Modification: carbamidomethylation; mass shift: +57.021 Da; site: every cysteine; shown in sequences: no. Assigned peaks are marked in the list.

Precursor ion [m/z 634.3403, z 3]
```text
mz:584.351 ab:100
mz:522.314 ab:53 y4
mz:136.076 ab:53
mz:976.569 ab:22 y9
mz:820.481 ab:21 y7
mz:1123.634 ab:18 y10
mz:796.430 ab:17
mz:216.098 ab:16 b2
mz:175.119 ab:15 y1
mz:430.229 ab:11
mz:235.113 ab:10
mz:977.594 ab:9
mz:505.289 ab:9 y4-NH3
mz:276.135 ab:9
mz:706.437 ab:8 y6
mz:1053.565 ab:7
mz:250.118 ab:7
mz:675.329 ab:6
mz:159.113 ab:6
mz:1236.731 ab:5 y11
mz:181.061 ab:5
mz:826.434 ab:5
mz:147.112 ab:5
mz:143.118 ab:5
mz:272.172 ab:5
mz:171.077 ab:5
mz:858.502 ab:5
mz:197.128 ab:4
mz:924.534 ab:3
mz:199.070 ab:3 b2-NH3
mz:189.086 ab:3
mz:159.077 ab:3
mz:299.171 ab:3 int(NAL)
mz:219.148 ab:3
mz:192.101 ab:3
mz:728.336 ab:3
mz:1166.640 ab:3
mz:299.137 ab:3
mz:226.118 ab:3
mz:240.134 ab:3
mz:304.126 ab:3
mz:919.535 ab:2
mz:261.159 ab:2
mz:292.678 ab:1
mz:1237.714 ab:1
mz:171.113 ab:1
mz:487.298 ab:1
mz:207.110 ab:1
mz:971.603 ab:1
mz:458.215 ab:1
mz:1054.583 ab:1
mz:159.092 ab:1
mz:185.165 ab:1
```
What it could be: {"SQSSFQLFGVNALPHIR": "confident, 99%"}
Calculated monoisotopic mass: 1899.9955 Da
Matched intensity: 35%
Bond coverage: 8 of 16
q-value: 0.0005
Precursor neutral mass: 1899.999 Da
Order not fixed by the main ion series: S1-Q2, S3-Q6, G9-V10, A12-L13, P14-I16
Likely also present: ASTDFVGLNYYTSVFSNHLEKPDPSKPR/5 at m/z 634.72, with 159.077 = b2; 272.172 = y2; 487.298 = y4; 584.351 = y5; 796.430 = y7; 1053.565 = y9

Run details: organism=Arabidopsis thaliana. Conditions of this sample: strain: Col-0; material: roots; treatment: naphthyl acetic acid; dose: 5 µM; time: 3 days after treatment (17 days growth); medium: 0.3x Murashige and Skoog, 1% sucrose, liquid; extract: anti-GFP co-immunoprecipitation of crosslinked microsomes. Protease used: trypsin. Acquisition was done on Q Exactive.